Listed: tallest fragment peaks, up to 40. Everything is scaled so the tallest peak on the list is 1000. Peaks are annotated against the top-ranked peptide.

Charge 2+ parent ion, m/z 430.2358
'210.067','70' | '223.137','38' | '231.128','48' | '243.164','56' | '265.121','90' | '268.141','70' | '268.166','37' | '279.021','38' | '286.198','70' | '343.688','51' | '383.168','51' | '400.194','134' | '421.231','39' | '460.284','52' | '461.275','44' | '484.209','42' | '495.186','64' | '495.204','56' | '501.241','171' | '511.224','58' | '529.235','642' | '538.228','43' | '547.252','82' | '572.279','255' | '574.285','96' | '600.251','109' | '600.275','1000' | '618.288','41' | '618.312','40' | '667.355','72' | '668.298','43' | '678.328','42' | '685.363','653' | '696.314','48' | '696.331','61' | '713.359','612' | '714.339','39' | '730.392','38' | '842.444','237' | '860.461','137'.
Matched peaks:
460.284 y4
400.194 b3 +QRD
529.235 b4 +E
265.121 b4++
600.275 b5 +A
713.359 b6 +L
268.141 b2-NH3
383.168 b3-NH3
511.224 b4-H2O
696.331 b6-NH3
501.241 a4
572.279 a5
685.363 a6
421.231 precursor-H2O++
Shortlist: {"QRDEALK": "probable"}
Theoretical neutral mass: 858.4559 Da
Precursor error: +1.3 ppm
Matched intensity: 70%
Taxon: Caulobacter vibrioides
Stretches of unproven order: Q1-D3

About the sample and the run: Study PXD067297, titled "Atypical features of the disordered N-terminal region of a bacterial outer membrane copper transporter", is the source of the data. The origin of the sample is Caulobacter vibrioides NA1000. Conditions of this sample: strain: NA1000; medium: PYE. Enzyme used for proteolysis: trypsin. Recorded on timsTOF Pro.